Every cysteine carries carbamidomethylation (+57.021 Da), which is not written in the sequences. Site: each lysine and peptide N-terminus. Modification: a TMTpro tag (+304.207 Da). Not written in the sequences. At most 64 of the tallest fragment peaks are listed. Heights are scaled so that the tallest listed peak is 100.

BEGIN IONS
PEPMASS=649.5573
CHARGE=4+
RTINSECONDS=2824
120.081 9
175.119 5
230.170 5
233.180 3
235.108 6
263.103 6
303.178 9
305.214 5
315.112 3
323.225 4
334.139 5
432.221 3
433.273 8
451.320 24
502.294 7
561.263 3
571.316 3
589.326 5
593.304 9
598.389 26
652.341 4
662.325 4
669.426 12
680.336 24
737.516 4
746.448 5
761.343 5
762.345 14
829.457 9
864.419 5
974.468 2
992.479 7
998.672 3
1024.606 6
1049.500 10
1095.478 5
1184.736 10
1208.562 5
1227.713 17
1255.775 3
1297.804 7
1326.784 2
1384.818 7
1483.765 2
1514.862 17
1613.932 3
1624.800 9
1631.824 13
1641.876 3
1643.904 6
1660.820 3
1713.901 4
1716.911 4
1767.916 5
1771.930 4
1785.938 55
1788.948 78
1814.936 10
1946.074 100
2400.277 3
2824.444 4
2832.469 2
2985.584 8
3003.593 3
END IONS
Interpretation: QCSPSQGPCCTAQCAFK
Estimated confidence: confident
Mods: only the fixed ones
Elemental formula: C94[13C]14H173N27[15N]4O34S4
Calculated monoisotopic mass: 2594.1995 Da
Mass error: +0.2 ppm
Share of listed intensity explained: 25%
Bond coverage: 10 of 16
Protein: Disintegrin and metalloproteinase domain-containing protein 10 (Adam10, Q10743)
Observed mass: 2594.200 Da
Annotated peaks:
| m/z | ion |
|---|---|
| 598.389 | y2 |
| 680.336 | b3 |
| 451.320 | y1 |
| 669.426 | y3 |
| 1049.500 | b7 |
| 120.081 | immonium F |
| 829.457 | y4 |
| 593.304 | b2 |
| 433.273 | b1 |
| 992.479 | b6 |
| 864.419 | b5 |
| 305.214 | tag ion |
| 662.325 | b3-H2O |
| 652.341 | a3 |
| 315.112 | int GPC |
| 974.468 | b6-H2O |

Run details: Source species: Rattus norvegicus. Experimental condition: material: hippocampus; time: aged (70 weeks old at start); tmt mix: ethanol gavage and water gavage rats; fraction: 4. Cleaved with trypsin. Measurements were performed with Q Exactive HF as the instrument.